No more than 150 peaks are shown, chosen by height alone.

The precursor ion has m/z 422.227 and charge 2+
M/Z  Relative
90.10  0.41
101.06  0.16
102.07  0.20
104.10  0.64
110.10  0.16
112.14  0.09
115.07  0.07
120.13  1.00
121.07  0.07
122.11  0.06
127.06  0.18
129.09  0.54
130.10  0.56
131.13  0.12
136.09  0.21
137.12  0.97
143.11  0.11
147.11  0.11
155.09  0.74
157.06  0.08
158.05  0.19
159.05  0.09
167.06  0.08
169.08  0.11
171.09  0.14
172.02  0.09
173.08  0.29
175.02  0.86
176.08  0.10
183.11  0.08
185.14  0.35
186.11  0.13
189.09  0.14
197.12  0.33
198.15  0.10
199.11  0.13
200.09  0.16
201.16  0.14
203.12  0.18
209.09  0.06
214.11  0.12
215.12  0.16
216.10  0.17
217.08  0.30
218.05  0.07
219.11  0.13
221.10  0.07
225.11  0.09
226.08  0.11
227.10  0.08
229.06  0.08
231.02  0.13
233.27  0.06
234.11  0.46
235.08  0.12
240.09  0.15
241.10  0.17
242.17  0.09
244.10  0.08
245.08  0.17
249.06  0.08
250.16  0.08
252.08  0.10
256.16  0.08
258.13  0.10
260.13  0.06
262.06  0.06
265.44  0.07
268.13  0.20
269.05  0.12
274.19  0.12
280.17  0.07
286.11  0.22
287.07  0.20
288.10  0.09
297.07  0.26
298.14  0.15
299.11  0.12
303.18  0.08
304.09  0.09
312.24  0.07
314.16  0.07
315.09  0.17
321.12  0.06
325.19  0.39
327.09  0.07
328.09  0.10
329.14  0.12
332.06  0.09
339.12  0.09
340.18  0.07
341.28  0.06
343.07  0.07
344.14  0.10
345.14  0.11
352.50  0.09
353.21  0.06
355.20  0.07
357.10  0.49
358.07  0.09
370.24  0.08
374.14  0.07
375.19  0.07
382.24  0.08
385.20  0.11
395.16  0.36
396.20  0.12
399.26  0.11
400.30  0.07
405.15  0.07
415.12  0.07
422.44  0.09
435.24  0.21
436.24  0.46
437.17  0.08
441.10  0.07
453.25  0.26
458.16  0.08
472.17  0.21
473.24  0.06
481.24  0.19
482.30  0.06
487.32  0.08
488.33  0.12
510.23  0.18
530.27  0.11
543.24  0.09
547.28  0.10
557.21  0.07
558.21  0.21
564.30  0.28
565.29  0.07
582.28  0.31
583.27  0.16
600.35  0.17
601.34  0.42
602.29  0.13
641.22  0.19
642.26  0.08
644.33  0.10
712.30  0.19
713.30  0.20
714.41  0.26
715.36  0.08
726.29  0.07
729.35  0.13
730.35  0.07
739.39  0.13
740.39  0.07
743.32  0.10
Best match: NFEQGLK(+8.01)
Probability correct: 0.99
Modifications: a heavy SILAC label on K7
Calculated monoisotopic mass: 842.4378 Da
Explained intensity: 21%
Order taken from the database: none
Peaks accounted for: 120.13 Imm-F, 137.12 y1-H2O, 155.09 y1, 234.11 a2, 244.10 b2-H2O, 245.08 b2-NH3, 262.06 b2, 268.13 y2, 325.19 y3, 374.14 b3-NH3, 453.25 y4, 558.21 b5-H2O, 582.28 y5, 583.27 y5 M+1, 729.35 y6, 730.35 y6 M+1

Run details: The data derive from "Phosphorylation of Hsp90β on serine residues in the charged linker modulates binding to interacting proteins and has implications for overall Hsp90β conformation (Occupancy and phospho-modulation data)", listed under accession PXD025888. Sample organism: Homo sapiens. The instrument was Orbitrap Fusion. Fragment masses are of low resolution, good to about 0.5 m/z.